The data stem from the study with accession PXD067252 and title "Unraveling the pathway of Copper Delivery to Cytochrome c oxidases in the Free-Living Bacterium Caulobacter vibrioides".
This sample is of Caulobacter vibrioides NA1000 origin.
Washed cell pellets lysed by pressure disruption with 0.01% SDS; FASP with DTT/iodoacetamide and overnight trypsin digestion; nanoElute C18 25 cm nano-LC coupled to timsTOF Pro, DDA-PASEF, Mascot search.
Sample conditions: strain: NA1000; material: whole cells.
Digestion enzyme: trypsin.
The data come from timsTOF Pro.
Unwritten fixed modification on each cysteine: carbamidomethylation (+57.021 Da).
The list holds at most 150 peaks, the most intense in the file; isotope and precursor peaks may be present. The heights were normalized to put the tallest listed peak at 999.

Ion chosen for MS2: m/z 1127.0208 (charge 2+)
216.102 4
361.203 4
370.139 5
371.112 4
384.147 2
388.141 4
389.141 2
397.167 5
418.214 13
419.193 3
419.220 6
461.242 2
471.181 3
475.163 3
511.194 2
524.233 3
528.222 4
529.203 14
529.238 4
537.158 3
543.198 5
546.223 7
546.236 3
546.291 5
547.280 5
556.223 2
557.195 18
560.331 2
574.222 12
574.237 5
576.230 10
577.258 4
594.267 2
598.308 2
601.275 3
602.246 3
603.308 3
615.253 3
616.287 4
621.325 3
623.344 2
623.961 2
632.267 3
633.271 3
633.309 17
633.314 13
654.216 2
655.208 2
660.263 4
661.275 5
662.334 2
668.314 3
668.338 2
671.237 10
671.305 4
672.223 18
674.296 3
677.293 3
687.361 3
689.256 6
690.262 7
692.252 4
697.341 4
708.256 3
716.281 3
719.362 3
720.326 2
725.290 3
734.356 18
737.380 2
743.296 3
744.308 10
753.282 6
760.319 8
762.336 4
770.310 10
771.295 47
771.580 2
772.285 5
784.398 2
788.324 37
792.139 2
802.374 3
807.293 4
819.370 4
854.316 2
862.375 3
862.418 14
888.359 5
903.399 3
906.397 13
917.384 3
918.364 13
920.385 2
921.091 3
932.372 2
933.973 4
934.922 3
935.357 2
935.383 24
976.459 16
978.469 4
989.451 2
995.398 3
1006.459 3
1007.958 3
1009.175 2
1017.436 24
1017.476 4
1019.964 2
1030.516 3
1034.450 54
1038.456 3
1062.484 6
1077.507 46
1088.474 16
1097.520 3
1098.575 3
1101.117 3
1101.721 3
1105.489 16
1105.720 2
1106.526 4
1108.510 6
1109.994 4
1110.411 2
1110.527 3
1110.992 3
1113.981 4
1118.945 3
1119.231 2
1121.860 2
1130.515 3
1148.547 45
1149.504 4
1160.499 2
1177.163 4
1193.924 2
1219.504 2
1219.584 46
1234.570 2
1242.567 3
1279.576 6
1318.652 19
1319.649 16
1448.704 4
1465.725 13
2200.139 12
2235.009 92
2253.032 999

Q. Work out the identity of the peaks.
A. 361.203: y(2) | 370.139: b(4)-H2O | 388.141: b(4) | 389.141: b(4) isotope | 418.214: y(3) | 419.220: y(3) isotope | 461.242: internal DVFV | 556.223: b(5)-H2O | 557.195: b(5)-NH3 | 574.222: b(5) | 616.287: y(5)-NH3 | 633.309: y(5) | 671.237: b(6)-H2O | 672.223: b(6)-NH3 | 689.256: b(6) | 734.356: y(6) | 770.310: b(7)-H2O | 771.295: b(7)-NH3 | 788.324: b(7) | 862.418: y(7) | 917.384: b(8)-H2O | 918.364: b(8)-NH3 | 935.383: b(8) | 976.459: y(8) | 1006.459: a(9) | 1017.436: b(9)-NH3 | 1034.450: b(9) | 1077.507: y(9) | 1088.474: b(10)-NH3 | 1105.489: b(10) | 1130.515: y(10)-H2O | 1148.547: y(10) | 1219.584: y(11) | 1318.652: y(12) | 1319.649: y(12) isotope | 1448.704: y(13)-NH3 | 1465.725: y(13) | 2253.032: precursor

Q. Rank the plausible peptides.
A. {"QSGDWDVFVAATNQTSQGWR": 0.99}

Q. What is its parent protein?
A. TonB dependent receptor (CCNA_03615, A0A0H3CDK2), residues 204 to 223.

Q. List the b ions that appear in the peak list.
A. b4, b5, b6, b7, b8, b9 and b10.